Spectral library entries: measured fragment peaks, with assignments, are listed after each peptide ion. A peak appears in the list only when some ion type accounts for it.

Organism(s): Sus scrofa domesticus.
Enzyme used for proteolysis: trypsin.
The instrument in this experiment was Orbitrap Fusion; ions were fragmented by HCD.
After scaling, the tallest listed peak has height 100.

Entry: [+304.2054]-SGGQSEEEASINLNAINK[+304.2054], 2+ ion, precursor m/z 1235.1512
```
* 451.312		100.0 y1
* 565.358		83.5 y2
* 1108.504		47.3 b8
* 392.241		38.2 b1
* 850.410		36.6 b6
* 1248.565		36.6 b10-H2O
* 678.438		36.2 y3
* 979.468		32.4 b7
* 749.484		31.7 y4
* 863.528		25.1 y5
* 634.352		24.4 b4
* 506.287		20.6 b3
* 1266.570		19.2 b10
* 721.382		19.1 b5
```
Posterior probability: 99%

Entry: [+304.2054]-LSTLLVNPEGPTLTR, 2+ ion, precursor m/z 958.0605
```
* 418.293		100.0 b1
* 644.375		65.3 y6
* 870.468		43.0 y8
* 1498.828		42.2 y14 isotope
* 719.459		37.1 b4
* 1497.831		35.5 y14
* 832.548		34.9 b5
* 175.119		34.4 y1
* 1196.665		34.3 y11
* 1083.581		29.3 y10
* 984.512		26.6 y9
* 606.372		24.8 b3
* 588.363		23.1 b3-H2O
* 390.300		21.9 a1
* 1410.797		18.2 y13
* 505.326		17.0 b2
* 487.315		16.5 b2-H2O
* 1309.742		16.2 y12
* 853.438		15.1 y8-NH3
* 701.446		13.5 b4-H2O
* 1045.663		13.4 b7
* 967.486		13.4 y9-NH3
* 931.625		13.3 b6
* 1310.766		12.2 b10-H2O
```
Posterior probability: 99%

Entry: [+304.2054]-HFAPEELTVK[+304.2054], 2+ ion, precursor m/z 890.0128
```
* 442.267		100.0 b1
* 451.314		76.1 y1
* 660.373		54.5 b3
* 589.339		54.4 b2
* 110.071		41.4 Imm-H
* 414.272		38.0 a1
* 1119.659		31.6 y7
* 561.345		31.2 a2
* 1190.693		15.2 y8
* 550.388		14.8 y2
* 632.385		14.6 a3
* 651.437		13.9 y3
* 1337.765		11.2 y9
* 1015.511		10.3 b6
* 764.521		9.5 y4
```
Posterior probability: 99%